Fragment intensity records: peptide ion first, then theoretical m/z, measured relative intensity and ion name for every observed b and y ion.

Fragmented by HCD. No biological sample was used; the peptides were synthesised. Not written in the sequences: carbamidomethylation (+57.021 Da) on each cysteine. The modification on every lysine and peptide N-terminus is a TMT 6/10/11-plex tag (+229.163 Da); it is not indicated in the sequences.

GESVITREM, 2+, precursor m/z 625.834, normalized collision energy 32
<pre>
150.058|0.06 y1
279.101|0.05 y2
287.192|0.08 b1
416.234|0.23 b2
435.202|0.07 y3
486.787|0.72 b7²⁺
503.266|0.26 b3
536.250|0.10 y4
551.309|0.47 b8²⁺
602.335|1.00 b4
649.334|0.13 y5
715.419|0.93 b5
748.402|0.13 y6
816.466|0.35 b6
835.434|0.40 y7
964.477|0.16 y8
</pre>

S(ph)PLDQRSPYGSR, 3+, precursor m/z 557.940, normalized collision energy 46
<pre>
175.119|1.00 y1
262.151|0.08 y2
290.148|0.12 y5²⁺
319.172|0.35 y3
397.169|0.29 b1
411.714|0.04 y7²⁺
475.744|0.58 y8²⁺
482.236|0.36 y4
579.289|0.65 y5
607.305|0.03 b3
638.326|0.03 y11²⁺
666.321|0.44 y6
722.332|0.05 b4
</pre>

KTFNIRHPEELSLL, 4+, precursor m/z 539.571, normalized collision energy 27
<pre>
132.102|0.23 y1
245.186|0.07 y2
452.615|0.02 b7³⁺
527.980|0.04 b9³⁺
570.995|0.19 b10³⁺
608.689|0.28 b11³⁺
637.700|1.00 b12³⁺
675.395|0.22 b13³⁺
678.419|0.01 b7²⁺
855.988|0.01 b10²⁺
956.046|0.06 b12²⁺
</pre>

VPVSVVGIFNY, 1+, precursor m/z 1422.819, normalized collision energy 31
<pre>
296.124|0.03 y2
329.239|0.95 b1
426.291|0.06 b2
443.193|0.04 y3
525.360|0.29 b3
612.392|0.59 b4
711.460|0.82 b5
712.366|0.05 y6
810.529|0.76 b6
867.550|1.00 b7
898.467|0.01 y8
980.634|0.72 b8
1094.588|0.14 y10
1127.703|0.26 b9
1241.745|0.17 b10
</pre>

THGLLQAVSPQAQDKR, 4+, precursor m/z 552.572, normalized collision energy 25
<pre>
263.153|0.10 b3²⁺
266.692|0.07 y2²⁺
319.695|0.41 b4²⁺
376.237|0.38 b5²⁺
440.266|0.62 b6²⁺
468.277|0.07 b2
475.785|0.55 b7²⁺
486.274|0.03 y11³⁺
523.969|0.07 y12³⁺
525.319|0.21 b8²⁺
536.309|0.41 y7²⁺
568.835|0.07 b9²⁺
579.825|0.62 y8²⁺
629.359|0.72 y9²⁺
638.382|0.28 b4
664.878|1.00 y10²⁺
728.907|0.69 y11²⁺
751.466|0.21 b5
785.449|0.14 y12²⁺
</pre>

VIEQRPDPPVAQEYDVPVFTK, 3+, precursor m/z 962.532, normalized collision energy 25
<pre>
329.239|0.02 b1
376.276|0.03 y1
410.760|0.04 y5²⁺
428.266|0.01 b5²⁺
477.323|0.03 y2
534.306|1.00 b7²⁺
571.365|0.03 b3
624.392|0.04 y3
716.411|0.01 b11²⁺
723.460|0.01 y4
780.441|0.02 b12²⁺
820.513|0.22 y5
844.962|0.05 b13²⁺
909.996|0.14 y14²⁺
919.581|0.07 y6
926.494|0.04 b14²⁺
984.007|0.20 b15²⁺
1033.541|0.20 b16²⁺
1067.605|0.13 b7
1131.602|0.02 b18²⁺
1158.115|0.02 y18²⁺
1197.672|0.02 y8
1279.179|0.02 y20²⁺
1818.984|0.12 y14
</pre>

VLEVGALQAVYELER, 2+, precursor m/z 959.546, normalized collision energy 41
<pre>
175.119|0.69 y1
304.162|0.08 y2
329.239|1.00 b1
417.246|0.30 y3
442.323|0.51 b2
546.288|0.07 y4
571.365|0.90 b3
670.434|0.24 b4
709.352|0.12 y5
727.455|0.44 b5
798.492|0.75 b6
808.420|0.09 y6
879.457|0.11 y7
911.576|0.30 b7
1007.516|0.09 y8
1039.635|0.17 b8
1110.672|0.13 b9
1120.600|0.09 y9
1191.637|0.07 y10
1209.740|0.04 b10
1248.658|0.33 y11
1347.727|0.26 y12
1476.769|0.15 y13
1589.853|0.22 y14
</pre>